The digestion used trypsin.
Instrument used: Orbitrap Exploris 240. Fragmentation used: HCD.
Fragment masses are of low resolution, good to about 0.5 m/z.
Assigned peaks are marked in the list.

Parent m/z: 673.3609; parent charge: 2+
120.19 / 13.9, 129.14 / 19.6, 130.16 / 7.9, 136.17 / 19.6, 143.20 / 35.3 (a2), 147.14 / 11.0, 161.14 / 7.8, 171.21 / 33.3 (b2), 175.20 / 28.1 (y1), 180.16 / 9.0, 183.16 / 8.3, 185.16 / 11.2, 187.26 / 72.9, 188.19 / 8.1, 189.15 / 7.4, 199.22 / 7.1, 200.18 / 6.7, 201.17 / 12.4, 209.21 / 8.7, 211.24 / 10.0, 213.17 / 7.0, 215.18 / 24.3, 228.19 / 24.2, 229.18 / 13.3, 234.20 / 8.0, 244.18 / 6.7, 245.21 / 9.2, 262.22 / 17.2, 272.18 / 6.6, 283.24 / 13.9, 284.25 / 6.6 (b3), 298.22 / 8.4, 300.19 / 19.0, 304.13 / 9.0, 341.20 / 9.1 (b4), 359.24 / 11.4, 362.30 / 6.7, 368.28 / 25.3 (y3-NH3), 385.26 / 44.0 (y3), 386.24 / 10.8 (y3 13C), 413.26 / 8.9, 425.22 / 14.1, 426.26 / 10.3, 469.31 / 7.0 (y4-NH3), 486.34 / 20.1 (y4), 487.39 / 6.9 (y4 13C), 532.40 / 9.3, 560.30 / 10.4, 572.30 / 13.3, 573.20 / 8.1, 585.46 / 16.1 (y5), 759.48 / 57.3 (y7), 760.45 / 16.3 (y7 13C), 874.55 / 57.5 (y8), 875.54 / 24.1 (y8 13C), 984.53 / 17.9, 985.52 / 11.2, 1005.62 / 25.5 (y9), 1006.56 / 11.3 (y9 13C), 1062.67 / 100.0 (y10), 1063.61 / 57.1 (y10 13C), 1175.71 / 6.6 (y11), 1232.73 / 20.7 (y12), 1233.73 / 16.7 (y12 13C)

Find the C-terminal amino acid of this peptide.
Arginine, R.

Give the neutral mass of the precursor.
Subtract 1.00728 from the m/z and multiply the result by 2: 1344.707 Da.

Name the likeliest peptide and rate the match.
  IGIGMDSSVTPLR (prob. 99%)

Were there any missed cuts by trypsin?
Count: 0.

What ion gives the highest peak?
That's y10 at m/z 1062.67, in other words the last 10 residues (GMDSSVTPLR), charge 1+.

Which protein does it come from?
Selenide, water dikinase (LOC410258, A0A8U0WY11), residues 95 to 107; it is shared, with other genes numbering 1.

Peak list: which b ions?
b2, b3 and b4.